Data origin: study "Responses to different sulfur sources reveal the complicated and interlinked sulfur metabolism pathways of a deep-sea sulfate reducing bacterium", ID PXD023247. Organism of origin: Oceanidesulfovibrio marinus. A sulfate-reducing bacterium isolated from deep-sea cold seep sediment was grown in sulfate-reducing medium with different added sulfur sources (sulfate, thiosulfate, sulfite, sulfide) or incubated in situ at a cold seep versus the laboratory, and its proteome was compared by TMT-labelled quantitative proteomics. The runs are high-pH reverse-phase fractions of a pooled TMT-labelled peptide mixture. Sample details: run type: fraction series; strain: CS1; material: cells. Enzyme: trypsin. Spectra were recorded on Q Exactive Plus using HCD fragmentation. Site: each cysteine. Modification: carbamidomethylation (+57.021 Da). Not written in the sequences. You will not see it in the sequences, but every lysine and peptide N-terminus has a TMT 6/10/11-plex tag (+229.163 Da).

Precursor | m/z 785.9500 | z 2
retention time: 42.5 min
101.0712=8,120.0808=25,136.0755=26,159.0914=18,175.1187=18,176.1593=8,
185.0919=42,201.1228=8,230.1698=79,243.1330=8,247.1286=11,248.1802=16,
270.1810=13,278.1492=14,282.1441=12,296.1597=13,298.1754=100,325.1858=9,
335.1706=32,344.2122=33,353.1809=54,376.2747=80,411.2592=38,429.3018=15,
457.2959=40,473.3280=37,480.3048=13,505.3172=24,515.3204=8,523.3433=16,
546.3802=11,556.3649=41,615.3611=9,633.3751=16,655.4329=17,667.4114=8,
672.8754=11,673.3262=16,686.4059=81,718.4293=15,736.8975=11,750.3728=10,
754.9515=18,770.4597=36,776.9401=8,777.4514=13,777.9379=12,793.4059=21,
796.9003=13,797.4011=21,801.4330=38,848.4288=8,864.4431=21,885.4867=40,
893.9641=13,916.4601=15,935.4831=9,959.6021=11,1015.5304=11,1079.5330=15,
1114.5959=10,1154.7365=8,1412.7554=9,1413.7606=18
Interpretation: NLVVDN[Deamidated]YFK
Est. probability: 99%
Could also be: none
Mods: deamidation on N6; Molecular formula: C68[13C]8H117N13[15N]2O20; Precursor mass error: +2.9 ppm; Matched intensity: 43%; Cleavages seen: 8 of 8; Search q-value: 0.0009; Protein match: Protein HflC (hflC, A0A6P1ZMA4); Residues: 82-90; Taxon: Oceanidesulfovibrio marinus
Fragment matches:
376.2747 → y1
523.3433 → y2
686.4059 → y3
801.4330 → y4
916.4601 → y5
1015.5304 → y6
1114.5959 → y7
344.2122 → b1
457.2959 → b2
556.3649 → b3
655.4329 → b4
770.4597 → b5
885.4867 → b6
429.3018 → a2
776.9401 → precursor-H2O(2+)
120.0808 → imm. F
136.0755 → imm. Y
230.1698 → cleaved tag